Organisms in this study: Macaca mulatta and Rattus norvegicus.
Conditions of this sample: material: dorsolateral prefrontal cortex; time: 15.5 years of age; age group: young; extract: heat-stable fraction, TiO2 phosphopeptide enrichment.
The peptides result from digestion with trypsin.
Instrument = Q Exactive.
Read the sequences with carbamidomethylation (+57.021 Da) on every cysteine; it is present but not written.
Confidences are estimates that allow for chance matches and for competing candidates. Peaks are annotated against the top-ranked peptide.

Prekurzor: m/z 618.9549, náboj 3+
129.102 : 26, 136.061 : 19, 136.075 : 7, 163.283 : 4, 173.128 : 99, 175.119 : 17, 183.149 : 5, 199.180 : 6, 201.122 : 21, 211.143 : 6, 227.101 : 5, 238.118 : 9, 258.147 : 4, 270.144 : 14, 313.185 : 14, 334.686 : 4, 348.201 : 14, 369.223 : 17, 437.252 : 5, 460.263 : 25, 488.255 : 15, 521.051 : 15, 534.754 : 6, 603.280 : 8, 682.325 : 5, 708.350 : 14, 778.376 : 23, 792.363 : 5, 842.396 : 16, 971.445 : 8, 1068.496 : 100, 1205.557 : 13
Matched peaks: 842.396 y(7)+; 971.445 y(8)+; 1068.496 y(9)+; 534.754 y(9)++; 1205.557 y(10)+; 603.280 y(10)++; 129.102 y(1)-H2O+; 201.122 y(2)-NH3+
Possible peptides:
- KFMDQHPEM[+15.9949]DFSKAK | 90%
Explained intensity: 36%
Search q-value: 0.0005